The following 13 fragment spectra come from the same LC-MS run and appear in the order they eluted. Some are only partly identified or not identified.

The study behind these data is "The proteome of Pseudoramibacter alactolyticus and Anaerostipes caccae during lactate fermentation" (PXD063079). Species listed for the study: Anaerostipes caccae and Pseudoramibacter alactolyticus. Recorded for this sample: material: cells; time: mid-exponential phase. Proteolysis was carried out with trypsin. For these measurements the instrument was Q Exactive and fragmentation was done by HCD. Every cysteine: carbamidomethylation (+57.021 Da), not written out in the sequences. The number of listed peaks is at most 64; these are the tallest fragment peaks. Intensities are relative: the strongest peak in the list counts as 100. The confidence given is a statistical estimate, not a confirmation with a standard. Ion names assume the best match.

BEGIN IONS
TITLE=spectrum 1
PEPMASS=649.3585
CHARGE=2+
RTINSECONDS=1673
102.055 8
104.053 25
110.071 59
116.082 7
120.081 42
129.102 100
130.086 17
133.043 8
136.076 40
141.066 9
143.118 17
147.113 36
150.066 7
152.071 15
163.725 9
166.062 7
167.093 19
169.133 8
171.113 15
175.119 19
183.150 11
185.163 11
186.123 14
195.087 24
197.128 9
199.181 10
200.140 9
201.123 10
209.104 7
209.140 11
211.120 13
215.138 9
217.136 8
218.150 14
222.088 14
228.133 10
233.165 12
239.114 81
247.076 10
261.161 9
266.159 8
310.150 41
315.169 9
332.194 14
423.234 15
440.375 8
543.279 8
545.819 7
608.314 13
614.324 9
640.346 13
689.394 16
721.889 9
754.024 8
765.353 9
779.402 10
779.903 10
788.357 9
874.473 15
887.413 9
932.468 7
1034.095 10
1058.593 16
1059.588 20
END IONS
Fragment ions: 147.113 [y1 +K]; 218.150 [y2 +A]; 332.194 [y3 +N]; 689.394 [y6 +PFI]; 874.473 [y8 +AN]; 1058.593 [y10 +AL]; 239.114 [b2 +TH]; 310.150 [b3 +A]; 423.234 [b4 +L]; 608.314 [b6 +AN]; 129.102 [y1-H2O]; 130.086 [y1-NH3]; 200.140 [y2-H2O]; 201.123 [y2-NH3]; 315.169 [y3-NH3]; 211.120 [a2]; 640.346 [precursor-NH3++]; 110.071 [H immonium]; 120.081 [F immonium]; 1059.588 [y10 13C]
Assignment: THALANPFINAK via the M+1 peak - confident
Modified residues: none; Calculated monoisotopic mass: 1295.6986 Da; Explained intensity: 52%; Protein match: CRISPR-associated protein, Csh1 family (ANACAC_00045, B0M918); Residues the ladder does not order: T1-H2, A5-N6, P7-I9

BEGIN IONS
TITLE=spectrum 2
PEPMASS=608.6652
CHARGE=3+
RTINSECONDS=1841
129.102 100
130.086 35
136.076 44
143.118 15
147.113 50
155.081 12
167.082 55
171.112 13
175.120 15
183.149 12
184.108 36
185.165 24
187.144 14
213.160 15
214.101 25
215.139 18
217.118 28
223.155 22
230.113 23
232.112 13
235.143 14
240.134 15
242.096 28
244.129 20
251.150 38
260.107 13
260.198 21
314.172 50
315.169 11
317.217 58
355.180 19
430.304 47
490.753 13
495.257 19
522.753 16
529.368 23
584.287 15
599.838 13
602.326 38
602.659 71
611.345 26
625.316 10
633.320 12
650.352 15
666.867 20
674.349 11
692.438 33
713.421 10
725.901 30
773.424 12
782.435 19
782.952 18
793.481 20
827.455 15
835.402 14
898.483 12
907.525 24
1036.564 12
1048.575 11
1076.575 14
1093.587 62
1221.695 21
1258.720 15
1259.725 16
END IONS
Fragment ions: 147.113 [y1 +K]; 260.198 [y2 +I]; 317.217 [y3 +G]; 430.304 [y4 +I]; 529.368 [y5 +V]; 692.438 [y6 +Y]; 793.481 [y7 +T]; 907.525 [y8 +N]; 1036.564 [y9 +E]; 1093.587 [y10 +G]; 1221.695 [y11 +K]; 611.345 [y11++]; 725.901 [y13++ +TQ]; 782.435 [y14++ +L]; 260.107 [b2 +QM]; 129.102 [y1-H2O]; 130.086 [y1-NH3]; 1076.575 [y10-NH3]; 666.867 [y12-NH3++]; 773.424 [y14-H2O++]; 242.096 [b2-H2O]; 355.180 [b3-H2O]; 584.287 [b5-H2O]; 232.112 [a2]; 602.326 [precursor-H2O+++]; 602.659 [precursor-NH3+++]; 143.118 [int. IG-CO]; 171.112 [int. IG]; 185.165 [int. VI-CO]; 187.144 [int. LT-CO]; 213.160 [int. VI]; 215.139 [int. LT]; 230.113 [int. TQ]; 136.076 [Y immonium]
Assignment: QMLTQKGENTYVIGIK via the M+1 peak - confident
Modified residues: none; Calculated monoisotopic mass: 1821.9659 Da; Explained intensity: 63%; Protein match: Threonine synthase (thrC, B0MBY8); Residues the ladder does not order: Q1-M2, T4-Q5

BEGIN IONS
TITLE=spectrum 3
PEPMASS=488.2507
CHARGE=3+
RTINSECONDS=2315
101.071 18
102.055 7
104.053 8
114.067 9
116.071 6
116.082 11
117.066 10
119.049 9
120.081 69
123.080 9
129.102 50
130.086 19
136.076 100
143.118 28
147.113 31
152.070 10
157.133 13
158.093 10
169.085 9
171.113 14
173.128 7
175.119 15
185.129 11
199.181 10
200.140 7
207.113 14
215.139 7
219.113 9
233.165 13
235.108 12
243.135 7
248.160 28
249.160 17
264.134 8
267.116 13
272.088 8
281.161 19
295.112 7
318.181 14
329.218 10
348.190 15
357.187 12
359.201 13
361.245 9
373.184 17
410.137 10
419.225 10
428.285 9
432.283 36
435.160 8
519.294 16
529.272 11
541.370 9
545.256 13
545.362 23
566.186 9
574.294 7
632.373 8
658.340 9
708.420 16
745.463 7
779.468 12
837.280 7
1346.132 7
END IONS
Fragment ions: 147.113 [y1 +K]; 248.160 [y2 +T]; 361.245 [y3 +I]; 432.283 [y4 +A]; 545.362 [y5 +I]; 708.420 [y6 +Y]; 779.468 [y7 +A]; 295.112 [b2 +YM]; 410.137 [b3 +D]; 129.102 [y1-H2O]; 130.086 [y1-NH3]; 116.071 [y2-NH3++]; 566.186 [b5-H2O]; 267.116 [a2]; 348.190 [int. AYI]; 104.053 [M immonium]; 136.076 [Y immonium]
Assignment: YMDSSVAYIAITK via the M+1 peak - confident
Modified residues: none; Calculated monoisotopic mass: 1460.7221 Da; Explained intensity: 41%; Protein match: PTS system, Lactose/Cellobiose specific IIB subunit (ANACAC_02150, B0MFQ1); Residues the ladder does not order: Y1-M2, S4-V6

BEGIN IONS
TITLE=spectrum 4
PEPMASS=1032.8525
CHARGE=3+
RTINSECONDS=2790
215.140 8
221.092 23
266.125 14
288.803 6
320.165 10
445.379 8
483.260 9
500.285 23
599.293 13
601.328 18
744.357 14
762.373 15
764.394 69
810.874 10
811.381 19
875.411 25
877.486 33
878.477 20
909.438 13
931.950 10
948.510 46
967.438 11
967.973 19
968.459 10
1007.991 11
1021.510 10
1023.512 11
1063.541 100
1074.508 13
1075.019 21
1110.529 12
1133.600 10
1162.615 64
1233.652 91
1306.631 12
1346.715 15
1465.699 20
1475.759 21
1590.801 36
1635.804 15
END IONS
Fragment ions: 500.285 [y4]; 601.328 [y5 +T]; 764.394 [y6 +Y]; 877.486 [y7 +I]; 948.510 [y8 +A]; 1063.541 [y9 +D]; 1162.615 [y10 +V]; 1233.652 [y11 +A]; 1346.715 [y12 +I]; 1475.759 [y13 +E]; 1590.801 [y14 +D]; 221.092 [b2 +GY]; 320.165 [b3 +V]; 762.373 [b8]; 810.874 [b16++]; 875.411 [b17++ +E]; 931.950 [b18++ +I]; 1074.508 [b21++ +AVD]; 483.260 [y4-NH3]; 744.357 [b8-H2O]; 1007.991 [b20-H2O++]; 811.381 [b16++ 13C]
Assignment: GYVGADKADKEGNSIDEIAVDAIYTPVER via the M+1 peak - confident
Modified residues: none; Calculated monoisotopic mass: 3094.5095 Da; Explained intensity: 74%; Protein match: DNA-directed RNA polymerase subunit alpha (rpoA, B0MGW4); Residues the ladder does not order: G1-Y2, G4-A8, D9-I15, P26-R29

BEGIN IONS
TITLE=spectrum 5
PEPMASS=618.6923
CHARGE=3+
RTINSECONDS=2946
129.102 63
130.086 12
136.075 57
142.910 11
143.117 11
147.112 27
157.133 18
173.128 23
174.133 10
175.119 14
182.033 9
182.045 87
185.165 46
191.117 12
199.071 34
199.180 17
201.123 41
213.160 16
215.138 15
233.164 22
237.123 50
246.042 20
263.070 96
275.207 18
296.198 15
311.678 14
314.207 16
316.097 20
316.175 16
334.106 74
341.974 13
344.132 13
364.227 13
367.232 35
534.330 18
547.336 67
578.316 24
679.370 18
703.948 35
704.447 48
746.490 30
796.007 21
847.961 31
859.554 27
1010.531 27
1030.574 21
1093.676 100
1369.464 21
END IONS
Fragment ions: 147.112 [y1 +K]; 275.207 [y2 +K]; 534.330 [y5 +TSA]; 746.490 [y7 +LV]; 859.554 [y8 +L]; 1093.676 [y10 +PH]; 547.336 [y10++]; 703.948 [y13++ +SIL]; 796.007 [y15++ +AL]; 263.070 [b2 +DM[Oxidation]]; 334.106 [b3 +A]; 129.102 [y1-H2O]; 130.086 [y1-NH3]; 199.071 [b2-CH4SO]; 316.097 [b3-H2O]; 296.198 [int. LSI-H2O]; 314.207 [int. LSI]; 704.447 [y13++ 13C]
Assignment: DM[Oxidation]ALSILPHLLVTSAKK via the M+1 peak - confident
Modified residues: oxidation on M2; Calculated monoisotopic mass: 1852.0492 Da; Explained intensity: 50%; Protein match: Threonine synthase (thrC, B0MBY8); Residues the ladder does not order: D1-M2, S5-L7, P8-H9, L11-V12, T13-A15

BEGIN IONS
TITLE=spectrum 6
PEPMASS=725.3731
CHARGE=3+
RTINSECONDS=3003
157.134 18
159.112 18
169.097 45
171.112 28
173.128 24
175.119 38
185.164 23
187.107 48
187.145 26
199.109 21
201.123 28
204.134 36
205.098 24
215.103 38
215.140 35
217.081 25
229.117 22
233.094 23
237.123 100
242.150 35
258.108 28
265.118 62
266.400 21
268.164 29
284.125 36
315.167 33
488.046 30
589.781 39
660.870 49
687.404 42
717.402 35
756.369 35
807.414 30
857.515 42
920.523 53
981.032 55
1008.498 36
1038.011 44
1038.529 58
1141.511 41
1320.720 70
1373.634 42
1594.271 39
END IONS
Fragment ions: 204.134 [y2 +GK]; 159.112 [y3++ +I]; 687.404 [y6 +LQE]; 857.515 [y8 +GL]; 215.103 [b2 +VD]; 1373.634 [b12]; 284.125 [b3-H2O]; 187.107 [a2]
Assignment: VDSFLNHQM[Oxidation]DIGLLQEIGK via the M+1 peak - leaning

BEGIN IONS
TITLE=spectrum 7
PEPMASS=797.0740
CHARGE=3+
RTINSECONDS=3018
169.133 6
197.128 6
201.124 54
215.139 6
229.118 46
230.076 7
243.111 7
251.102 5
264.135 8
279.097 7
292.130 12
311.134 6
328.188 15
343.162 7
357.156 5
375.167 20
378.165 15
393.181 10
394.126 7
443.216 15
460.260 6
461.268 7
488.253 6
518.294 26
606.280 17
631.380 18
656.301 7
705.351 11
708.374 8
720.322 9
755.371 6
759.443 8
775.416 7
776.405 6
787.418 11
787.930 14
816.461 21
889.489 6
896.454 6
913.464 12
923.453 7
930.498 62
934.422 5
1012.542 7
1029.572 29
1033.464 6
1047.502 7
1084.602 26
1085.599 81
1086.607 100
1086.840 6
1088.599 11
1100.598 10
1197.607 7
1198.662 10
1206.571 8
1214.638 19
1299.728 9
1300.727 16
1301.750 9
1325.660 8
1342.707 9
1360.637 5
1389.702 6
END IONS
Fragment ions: 461.268 [y4]; 518.294 [y5 +G]; 631.380 [y6 +I]; 759.443 [y7 +Q]; 816.461 [y8 +G]; 930.498 [y9 +N]; 1029.572 [y10 +V]; 1100.598 [y11 +A]; 1214.638 [y12 +N]; 1342.707 [y13 +Q]; 229.118 [b2 +DL]; 328.188 [b3 +V]; 443.216 [b4 +D]; 606.280 [b5 +Y]; 705.351 [b6 +V]; 934.422 [b8 +N[Deamidated]N]; 1047.502 [b9 +I]; 1360.637 [b12 +QNA]; 913.464 [y9-NH3]; 1012.542 [y10-NH3]; 1197.607 [y12-NH3]; 1325.660 [y13-NH3]; 776.405 [y15-H2O++]; 201.124 [a2]; 230.076 [int. N[Deamidated]N]; 243.111 [int. QN]; 251.102 [int. DY-CO]; 279.097 [int. DY]; 343.162 [int. N[Deamidated]NI]; 378.165 [int. VDY]
Assignment: DLVDYVN[Deamidated]NIQNAVNGQIGNSLK - tentative; else DLVDYVNN[Deamidated]IQNAVNGQIGNSLK - tentative
Protein match: Pyruvate:ferredoxin oxidoreductase (nifJ, B0MBA7)

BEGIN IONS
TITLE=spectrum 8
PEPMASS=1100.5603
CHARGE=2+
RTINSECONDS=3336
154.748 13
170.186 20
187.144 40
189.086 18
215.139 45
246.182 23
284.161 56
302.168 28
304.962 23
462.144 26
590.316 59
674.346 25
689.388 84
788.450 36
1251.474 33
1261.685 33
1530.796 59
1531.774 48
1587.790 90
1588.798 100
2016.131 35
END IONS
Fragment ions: 246.182 [y2 +VK]; 590.316 [y6]; 689.388 [y7 +V]; 788.450 [y8 +V]; 1261.685 [y12]; 1530.796 [y15 +PDG]; 1587.790 [y16 +G]; 215.139 [b2 +TL]; 302.168 [b3 +S]; 284.161 [b3-H2O]; 187.144 [a2]; 1588.798 [y16 13C]
Assignment: TLSFYGPDGSCILVVTAGDVK via the M+1 peak - fairly confident
Modified residues: only the fixed ones; Calculated monoisotopic mass: 2198.0929 Da; Explained intensity: 73%; Protein match: YbaK/proline--tRNA ligase associated domain protein (ANACAC_01284, B0MCJ3); Residues the ladder does not order: T1-L2, F4-Y5, P7-G9, S10-L13, T16-D19, V20-K21

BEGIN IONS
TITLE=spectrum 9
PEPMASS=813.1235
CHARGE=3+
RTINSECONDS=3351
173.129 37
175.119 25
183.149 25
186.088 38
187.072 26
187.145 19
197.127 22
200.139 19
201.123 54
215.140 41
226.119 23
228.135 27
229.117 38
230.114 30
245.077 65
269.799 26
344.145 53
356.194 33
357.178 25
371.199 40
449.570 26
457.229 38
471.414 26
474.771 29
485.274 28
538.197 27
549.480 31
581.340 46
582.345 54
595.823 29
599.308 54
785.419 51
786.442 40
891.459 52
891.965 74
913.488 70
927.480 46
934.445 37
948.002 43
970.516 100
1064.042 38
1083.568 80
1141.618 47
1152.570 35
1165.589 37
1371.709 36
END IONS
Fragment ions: 581.340 [y5]; 913.488 [y9]; 970.516 [y10 +G]; 245.077 [b2 +DE]; 344.145 [b3 +V]; 457.229 [b4 +L]; 599.308 [b6 +AA]; 1083.568 [b11]; 356.194 [y6-NH3++]; 186.088 [int. GGA]; 228.135 [int. GLG]; 357.178 [int. DAGI]; 582.345 [y5 13C]
Assignment: DEVLAAIKDAGIVGLGGAGFPTHVK via the M+2 peak - fairly confident
Modified residues: none; Calculated monoisotopic mass: 2434.3220 Da; Explained intensity: 37%; Protein match: Ion-translocating oxidoreductase complex subunit C (rnfC, B0MDN1); Residues the ladder does not order: D1-E2, I7-G11, I12-L15, G17-F20, P21-K25

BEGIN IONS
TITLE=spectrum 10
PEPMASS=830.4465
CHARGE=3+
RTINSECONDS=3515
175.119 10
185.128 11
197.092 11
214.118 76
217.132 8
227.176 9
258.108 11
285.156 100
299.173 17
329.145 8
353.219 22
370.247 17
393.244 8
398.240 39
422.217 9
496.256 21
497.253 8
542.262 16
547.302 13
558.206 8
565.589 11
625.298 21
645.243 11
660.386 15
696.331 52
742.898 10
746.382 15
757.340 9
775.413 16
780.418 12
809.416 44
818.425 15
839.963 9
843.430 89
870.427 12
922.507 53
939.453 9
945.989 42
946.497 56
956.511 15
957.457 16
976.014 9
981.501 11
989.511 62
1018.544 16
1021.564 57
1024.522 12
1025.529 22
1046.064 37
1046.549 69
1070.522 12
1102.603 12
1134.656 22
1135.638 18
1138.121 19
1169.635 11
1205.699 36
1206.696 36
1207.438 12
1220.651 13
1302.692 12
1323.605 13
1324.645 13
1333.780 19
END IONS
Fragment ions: 175.119 [y1 +R]; 496.256 [y4 +GTY]; 625.298 [y5 +E]; 696.331 [y6 +A]; 809.416 [y7 +L]; 922.507 [y8 +L]; 1021.564 [y9 +V]; 1134.656 [y10 +L]; 1205.699 [y11 +A]; 1333.780 [y12 +K]; 839.963 [y15++ +TED]; 945.989 [y17++ +PD]; 989.511 [y18++ +S]; 1046.064 [y19++ +I]; 1102.603 [y20++ +I]; 1138.121 [y21++ +A]; 214.118 [b2 +VN]; 285.156 [b3 +A]; 398.240 [b4 +I]; 780.418 [y14-H2O++]; 197.092 [b2-NH3]; 775.413 [b15-NH3++]; 370.247 [a4]; 185.128 [int. AI]; 227.176 [int. II]; 258.108 [int. AEG]; 299.173 [int. NAI]; 558.206 [int. PDTED]; 946.497 [y17++ 13C]; 1206.696 [y11 13C]
Assignment: VNAIISPDTEDKALVLLAEGTYR via the M+1 peak - confident
Modified residues: none; Calculated monoisotopic mass: 2487.3221 Da; Explained intensity: 62%; Protein match: D-alanine--D-alanine ligase (ddl, B0MEK8); Residues the ladder does not order: V1-N2, P7-D8, T9-D11, G20-Y22

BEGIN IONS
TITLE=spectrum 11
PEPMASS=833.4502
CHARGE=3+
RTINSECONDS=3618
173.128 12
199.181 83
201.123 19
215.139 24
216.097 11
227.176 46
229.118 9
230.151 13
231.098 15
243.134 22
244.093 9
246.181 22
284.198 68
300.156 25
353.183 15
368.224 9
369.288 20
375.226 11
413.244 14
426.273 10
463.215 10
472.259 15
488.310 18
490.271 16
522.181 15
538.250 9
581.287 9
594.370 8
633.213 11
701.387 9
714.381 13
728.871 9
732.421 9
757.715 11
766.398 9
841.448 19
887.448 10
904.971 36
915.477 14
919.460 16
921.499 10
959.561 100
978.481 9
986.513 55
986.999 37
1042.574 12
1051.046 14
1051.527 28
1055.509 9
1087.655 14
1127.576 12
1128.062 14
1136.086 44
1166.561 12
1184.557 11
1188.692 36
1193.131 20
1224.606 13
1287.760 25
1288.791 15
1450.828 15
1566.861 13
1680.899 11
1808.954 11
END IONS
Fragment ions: 246.181 [y2 +VK]; 375.226 [y3 +E]; 488.310 [y4 +L]; 959.561 [y8]; 1087.655 [y9 +K]; 1188.692 [y10 +T]; 1287.760 [y11 +V]; 1450.828 [y12 +Y]; 1680.899 [y14 +DD]; 1808.954 [y16 +GA]; 904.971 [y16++]; 986.513 [y17++ +Y]; 1051.046 [y18++ +E]; 1136.086 [y20++ +GL]; 227.176 [b2 +IL]; 284.198 [b3 +G]; 1127.576 [y20-NH3++]; 199.181 [a2]; 173.128 [int. VT-CO]; 201.123 [int. VT]; 215.139 [int. LE-CO]; 229.118 [int. EV]; 230.151 [int. TK]; 243.134 [int. LE]; 244.093 [int. GAD]; 300.156 [int. GLE]; 413.244 [int. LGLE]; 426.273 [int. VTKP]; 472.259 [int. PFNI]; 714.381 [int. PFNILE]
Assignment: ILGLEYGADDYVTKPFNILEVK via the M+1 peak - confident
Modified residues: none; Calculated monoisotopic mass: 2496.3152 Da; Explained intensity: 64%; Protein match: Stage 0 sporulation protein A homolog (ANACAC_01255, B0MCG4); Residues the ladder does not order: G7-A8, P15-I18, V21-K22

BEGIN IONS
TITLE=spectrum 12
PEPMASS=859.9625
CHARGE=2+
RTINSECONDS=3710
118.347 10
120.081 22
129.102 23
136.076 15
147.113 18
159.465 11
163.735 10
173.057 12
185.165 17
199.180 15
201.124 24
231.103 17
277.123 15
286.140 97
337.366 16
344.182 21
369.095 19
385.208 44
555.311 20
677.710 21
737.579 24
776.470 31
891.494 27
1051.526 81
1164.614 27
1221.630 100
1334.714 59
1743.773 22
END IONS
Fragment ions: 147.113 [y1 +K]; 776.470 [y7]; 891.494 [y8 +N[Deamidated]]; 1051.526 [y9 +C]; 1164.614 [y10 +I]; 1221.630 [y11 +G]; 1334.714 [y12 +L]; 173.057 [b2 +DG]; 286.140 [b3 +L]; 385.208 [b4 +V]; 555.311 [b6 +LG]; 129.102 [y1-H2O]; 120.081 [F immonium]
Assignment: DGLVLGICN[Deamidated]GFQALIK - confident
Modified residues: deamidation on N9; Calculated monoisotopic mass: 1717.9073 Da; Explained intensity: 68%; Protein match: Phosphoribosylformylglycinamidine synthase (ANACAC_00434, B0MA60); Residues the ladder does not order: D1-G2, G10-I15

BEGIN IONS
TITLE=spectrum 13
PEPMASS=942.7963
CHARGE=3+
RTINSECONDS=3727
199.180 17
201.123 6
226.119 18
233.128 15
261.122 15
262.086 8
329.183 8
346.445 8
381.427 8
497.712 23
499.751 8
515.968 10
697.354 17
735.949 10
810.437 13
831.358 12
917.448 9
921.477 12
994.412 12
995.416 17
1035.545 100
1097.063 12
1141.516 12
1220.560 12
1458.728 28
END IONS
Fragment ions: 697.354 [y6]; 810.437 [y7 +I]; 1035.545 [y9 +PQ]; 1458.728 [y12 +PYY]; 1220.560 [b10]; 921.477 [y8-NH3]; 199.180 [a2]; 201.123 [int. IS]; 226.119 [int. PQ]; 233.128 [int. PY-CO]; 261.122 [int. PY]; 262.086 [int. NM[Oxidation]]; 329.183 [int. QIS]
Assignment: LIPASQWYNM[Oxidation]FPYYPQISQSFTK via the M+1 peak - tentative; else LIPASQW[Oxidation]YNMFPYYPQISQSFTK via the M+1 peak - doubtful; else LIP[Oxidation]ASQWYNMFPYYPQISQSFTK via the M+1 peak - doubtful